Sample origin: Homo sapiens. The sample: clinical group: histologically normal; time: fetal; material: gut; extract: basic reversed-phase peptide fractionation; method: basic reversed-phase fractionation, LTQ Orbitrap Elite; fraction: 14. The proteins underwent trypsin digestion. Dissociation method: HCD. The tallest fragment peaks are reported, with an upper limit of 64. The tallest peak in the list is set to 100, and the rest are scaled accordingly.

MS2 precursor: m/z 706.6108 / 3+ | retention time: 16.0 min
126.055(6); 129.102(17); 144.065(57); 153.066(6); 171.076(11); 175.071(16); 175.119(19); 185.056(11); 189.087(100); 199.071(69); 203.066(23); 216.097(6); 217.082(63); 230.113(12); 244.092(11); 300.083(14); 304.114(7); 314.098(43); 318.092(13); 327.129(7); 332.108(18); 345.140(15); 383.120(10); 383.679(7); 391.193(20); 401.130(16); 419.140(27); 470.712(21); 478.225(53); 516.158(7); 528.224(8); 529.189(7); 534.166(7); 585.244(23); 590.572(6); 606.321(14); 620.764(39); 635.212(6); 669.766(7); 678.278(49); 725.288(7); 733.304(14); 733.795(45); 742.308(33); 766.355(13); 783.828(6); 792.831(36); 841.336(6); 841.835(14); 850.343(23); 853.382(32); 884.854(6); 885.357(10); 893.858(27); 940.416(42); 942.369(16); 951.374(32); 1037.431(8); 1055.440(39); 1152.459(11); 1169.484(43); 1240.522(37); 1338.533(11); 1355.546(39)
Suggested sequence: DTDSDTQDANDSSC(cam)KSSER
Chance of being right: 99%
Mods: carbamidomethylation on C14
Error: +0.9 ppm
Organism: Homo sapiens
Peaks accounted for:
126.055(6) [none]; 129.102(17) [none]; 144.065(57) [none]; 153.066(6) [none]; 171.076(11) [none]; 175.071(16) [int SS]; 175.119(19) [y(1)]; 185.056(11) [int DS-H2O]; 189.087(100) [a(2)]; 199.071(69) [b(2)-H2O]; 203.066(23) [int DS]; 216.097(6) [int QD-CO]; 217.082(63) [b(2)]; 230.113(12) [int TQ]; 244.092(11) [int QD]; 300.083(14) [int DSD-H2O]; 304.114(7) [a(3)]; 314.098(43) [b(3)-H2O]; 318.092(13) [int DSD]; 327.129(7) [int DTQ-H2O]; 332.108(18) [b(3)]; 345.140(15) [int DTQ]; 383.120(10) [none]; 383.679(7) [y(6)++]; 391.193(20) [y(3)]; 401.130(16) [b(4)-H2O]; 419.140(27) [b(4)]; 470.712(21) [y(8)++]; 478.225(53) [y(4)]; 516.158(7) [b(5)-H2O]; 528.224(8) [y(9)++]; 529.189(7) [none]; 534.166(7) [b(5)]; 585.244(23) [y(10)++]; 590.572(6) [none]; 606.321(14) [y(5)]; 620.764(39) [y(11)++]; 635.212(6) [b(6)]; 669.766(7) [y(12)-NH3++]; 678.278(49) [y(12)++]; 725.288(7) [none]; 733.304(14) [y(13)-H2O++]; 733.795(45) [y(13)-NH3++]; 742.308(33) [y(13)++]; 766.355(13) [y(6)]; 783.828(6) [y(14)-H2O++]; 792.831(36) [y(14)++]; 841.336(6) [y(15)-H2O++]; 841.835(14) [y(15)-NH3++]; 850.343(23) [y(15)++]; 853.382(32) [y(7)]; 884.854(6) [y(16)-H2O++]; 885.357(10) [y(16)-H2O++ iso1]; 893.858(27) [y(16)++]; 940.416(42) [y(8)]; 942.369(16) [y(17)-H2O++]; 951.374(32) [y(17)++]; 1037.431(8) [y(9)-H2O]; 1055.440(39) [y(9)]; 1152.459(11) [y(10)-NH3]; 1169.484(43) [y(10)]; 1240.522(37) [y(11)]; 1338.533(11) [y(12)-NH3]; 1355.546(39) [y(12)]